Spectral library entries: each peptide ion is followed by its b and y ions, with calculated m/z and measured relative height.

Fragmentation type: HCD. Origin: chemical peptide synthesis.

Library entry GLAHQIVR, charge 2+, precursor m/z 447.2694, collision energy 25
MZ 171.113 | int 0.25 | annotation b2
MZ 175.119 | int 0.14 | annotation y1
MZ 242.150 | int 0.07 | annotation b3
MZ 274.187 | int 0.07 | annotation y2
MZ 326.698 | int 1.00 | annotation y5++
MZ 360.214 | int 0.01 | annotation b7++
MZ 362.217 | int 0.98 | annotation y6++
MZ 379.209 | int 0.16 | annotation b4
MZ 387.271 | int 0.19 | annotation y3
MZ 418.759 | int 0.12 | annotation y7++
MZ 507.267 | int 0.09 | annotation b5
MZ 515.330 | int 0.58 | annotation y4
MZ 620.352 | int 0.07 | annotation b6
MZ 652.389 | int 0.40 | annotation y5
MZ 719.420 | int 0.08 | annotation b7
MZ 723.426 | int 0.33 | annotation y6

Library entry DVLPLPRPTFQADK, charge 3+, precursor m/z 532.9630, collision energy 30
MZ 147.113 | int 0.05 | annotation y1
MZ 215.103 | int 0.28 | annotation b2
MZ 262.140 | int 0.03 | annotation y2
MZ 328.187 | int 0.03 | annotation b3
MZ 333.177 | int 0.03 | annotation y3
MZ 461.235 | int 0.01 | annotation y4
MZ 530.283 | int 0.18 | annotation y9++
MZ 586.825 | int 0.05 | annotation y10++
MZ 635.351 | int 1.00 | annotation y11++
MZ 691.893 | int 0.29 | annotation y12++
MZ 806.404 | int 0.01 | annotation y7
MZ 1059.558 | int 0.06 | annotation y9
MZ 1172.642 | int 0.01 | annotation y10

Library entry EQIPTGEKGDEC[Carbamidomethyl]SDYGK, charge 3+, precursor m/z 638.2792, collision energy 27
MZ 147.113 | int 0.01 | annotation y1
MZ 204.134 | int 0.02 | annotation y2
MZ 258.108 | int 0.19 | annotation b2
MZ 365.147 | int 0.01 | annotation y6++
MZ 367.198 | int 0.05 | annotation y3
MZ 371.193 | int 0.04 | annotation b3
MZ 482.225 | int 0.01 | annotation y4
MZ 569.257 | int 0.01 | annotation y5
MZ 579.740 | int 0.01 | annotation y10++
MZ 644.262 | int 0.01 | annotation y11++
MZ 672.772 | int 0.06 | annotation y12++
MZ 723.296 | int 0.08 | annotation y13++
MZ 729.287 | int 0.02 | annotation y6
MZ 771.822 | int 1.00 | annotation y14++
MZ 828.365 | int 0.14 | annotation y15++
MZ 858.330 | int 0.01 | annotation y7
MZ 892.394 | int 0.01 | annotation y16++
MZ 973.357 | int 0.01 | annotation y8
MZ 1030.378 | int 0.03 | annotation y9
MZ 1158.473 | int 0.01 | annotation y10
MZ 1287.516 | int 0.01 | annotation y11
MZ 1344.537 | int 0.01 | annotation y12
MZ 1445.585 | int 0.01 | annotation y13

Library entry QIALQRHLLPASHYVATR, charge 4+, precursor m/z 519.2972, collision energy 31
MZ 175.119 | int 0.12 | annotation y1
MZ 242.150 | int 0.12 | annotation b2
MZ 276.167 | int 0.03 | annotation y2
MZ 305.171 | int 0.05 | annotation y5++
MZ 313.187 | int 0.03 | annotation b3
MZ 334.510 | int 0.04 | annotation y9+++
MZ 347.204 | int 0.37 | annotation y3
MZ 373.701 | int 0.26 | annotation y6++
MZ 424.248 | int 0.02 | annotation b7++
MZ 446.272 | int 0.81 | annotation y4
MZ 452.735 | int 0.05 | annotation y8++
MZ 480.791 | int 0.03 | annotation b8++
MZ 489.284 | int 0.03 | annotation b13+++
MZ 501.262 | int 1.00 | annotation y9++
MZ 507.620 | int 0.06 | annotation y13+++
MZ 537.333 | int 0.07 | annotation b9++
MZ 550.306 | int 0.14 | annotation y14+++
MZ 557.804 | int 0.18 | annotation y10++
MZ 588.001 | int 0.13 | annotation y15+++
MZ 600.341 | int 0.15 | annotation b16+++
MZ 609.336 | int 0.77 | annotation y5
MZ 611.680 | int 0.70 | annotation y16+++
MZ 614.346 | int 0.05 | annotation y11++
MZ 649.374 | int 0.08 | annotation y17+++
MZ 682.875 | int 0.03 | annotation y12++
MZ 710.431 | int 0.04 | annotation b6
MZ 746.394 | int 0.07 | annotation y6
MZ 904.464 | int 0.04 | annotation y8
MZ 1001.516 | int 0.15 | annotation y9

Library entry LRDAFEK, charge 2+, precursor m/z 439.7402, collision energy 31
MZ 147.113 | int 0.70 | annotation y1
MZ 270.192 | int 0.06 | annotation b2
MZ 276.155 | int 0.13 | annotation y2
MZ 383.198 | int 0.04 | annotation y6++
MZ 385.219 | int 0.19 | annotation b3
MZ 423.224 | int 0.04 | annotation y3
MZ 456.257 | int 0.29 | annotation b4
MZ 494.261 | int 0.08 | annotation y4
MZ 603.325 | int 0.89 | annotation b5
MZ 609.288 | int 0.07 | annotation y5
MZ 732.367 | int 1.00 | annotation b6
MZ 765.389 | int 0.03 | annotation y6